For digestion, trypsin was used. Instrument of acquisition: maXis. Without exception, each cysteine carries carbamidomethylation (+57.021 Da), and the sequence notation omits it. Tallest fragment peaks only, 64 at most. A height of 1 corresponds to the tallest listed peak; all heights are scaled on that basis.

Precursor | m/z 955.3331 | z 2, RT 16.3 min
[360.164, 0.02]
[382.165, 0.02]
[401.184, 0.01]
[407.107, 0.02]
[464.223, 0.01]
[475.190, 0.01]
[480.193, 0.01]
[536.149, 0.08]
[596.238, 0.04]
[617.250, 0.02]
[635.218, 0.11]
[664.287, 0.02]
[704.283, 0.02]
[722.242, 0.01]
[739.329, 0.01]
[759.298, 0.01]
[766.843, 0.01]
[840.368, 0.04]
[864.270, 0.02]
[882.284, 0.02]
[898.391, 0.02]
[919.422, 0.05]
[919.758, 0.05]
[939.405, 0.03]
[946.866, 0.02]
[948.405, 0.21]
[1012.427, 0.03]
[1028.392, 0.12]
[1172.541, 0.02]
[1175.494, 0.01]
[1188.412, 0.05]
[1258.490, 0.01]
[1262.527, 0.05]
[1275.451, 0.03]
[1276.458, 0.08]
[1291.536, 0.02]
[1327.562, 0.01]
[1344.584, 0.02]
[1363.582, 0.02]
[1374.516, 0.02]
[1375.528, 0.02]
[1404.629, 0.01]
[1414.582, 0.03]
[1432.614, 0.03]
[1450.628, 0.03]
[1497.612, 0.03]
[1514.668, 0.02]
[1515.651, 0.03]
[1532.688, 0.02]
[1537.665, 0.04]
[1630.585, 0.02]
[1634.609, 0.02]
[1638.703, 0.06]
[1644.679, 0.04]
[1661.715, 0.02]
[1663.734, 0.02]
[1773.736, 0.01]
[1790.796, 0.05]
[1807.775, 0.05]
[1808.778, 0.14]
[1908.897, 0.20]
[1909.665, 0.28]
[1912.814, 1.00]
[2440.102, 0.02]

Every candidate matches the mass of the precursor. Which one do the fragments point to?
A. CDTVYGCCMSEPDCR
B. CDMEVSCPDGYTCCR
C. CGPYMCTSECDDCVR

CDMEVSCPDGYTCCR, candidate B.

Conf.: 99%
Assignments:
* 407.107 = b(3)
* 536.149 = b(4)
* 596.238 = y(4)
* 635.218 = b(5)
* 722.242 = b(6)
* 759.298 = y(5)
* 864.270 = b(7)-H2O
* 882.284 = b(7)
* 1028.392 = y(8)
* 1188.412 = y(9)
* 1275.451 = y(10)
* 1374.516 = y(11)
* 1375.528 = y(11) isotope
* 1634.609 = y(13)
* 1909.665 = precursor